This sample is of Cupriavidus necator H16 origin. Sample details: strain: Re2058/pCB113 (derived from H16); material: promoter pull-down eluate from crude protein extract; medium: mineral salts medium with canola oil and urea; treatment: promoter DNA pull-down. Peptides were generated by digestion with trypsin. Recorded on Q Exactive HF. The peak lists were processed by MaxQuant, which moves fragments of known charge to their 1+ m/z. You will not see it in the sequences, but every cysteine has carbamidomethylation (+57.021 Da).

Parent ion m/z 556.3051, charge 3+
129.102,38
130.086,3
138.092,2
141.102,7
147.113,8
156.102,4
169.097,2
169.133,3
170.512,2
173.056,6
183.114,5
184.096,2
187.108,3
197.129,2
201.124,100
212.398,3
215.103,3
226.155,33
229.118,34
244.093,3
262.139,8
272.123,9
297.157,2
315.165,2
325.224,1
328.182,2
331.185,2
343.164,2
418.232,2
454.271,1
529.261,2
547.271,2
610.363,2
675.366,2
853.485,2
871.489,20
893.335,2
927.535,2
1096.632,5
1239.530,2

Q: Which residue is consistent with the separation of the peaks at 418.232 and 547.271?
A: gap=129.039; residue=glutamate (E); residue mass=129.043

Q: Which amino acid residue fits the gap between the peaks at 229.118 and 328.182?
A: The distance between the peaks is 99.064, which fits the residue mass of valine (V), 99.068.

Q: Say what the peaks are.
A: 147.113 -> y1 +K, 262.139 -> y2 +D, 418.232 -> y4 +GV, 547.271 -> y5 +E, 675.366 -> y6 +K, 871.489 -> y8 +PV, 1096.632 -> y10 +PK, 229.118 -> b2 +DL, 328.182 -> b3 +V, 129.102 -> y1-H2O, 130.086 -> y1-NH3, 529.261 -> y5-H2O, 853.485 -> y8-H2O, 201.124 -> a2, 141.102 -> internal AP-CO, 169.097 -> internal AP, 169.133 -> internal PV-CO, 173.056 -> internal DG, 187.108 -> internal VD-CO, 197.129 -> internal PV, 215.103 -> internal VD, 226.155 -> internal PK, 244.093 -> internal DGA, 272.123 -> internal VDG, 297.157 -> internal KEG-H2O, 315.165 -> internal KEG, 325.224 -> internal KPV

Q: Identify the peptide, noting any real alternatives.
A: DLVDGAPKPVKEGVDK, probability 99%

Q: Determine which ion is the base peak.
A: The ion observed at m/z 201.124 is a2. It represents the first 2 residues (DL), charge 1+, minus CO.

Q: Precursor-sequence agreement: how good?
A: The theoretical value, m/z 556.3052, yields a relative error of -0.2 ppm.

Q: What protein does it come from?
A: Large ribosomal subunit protein bL12 (rplL, Q0K605), residues 89 to 104.

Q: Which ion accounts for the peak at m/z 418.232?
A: That peak, m/z 418.232, is y4: the last 4 residues (GVDK), charge 1+.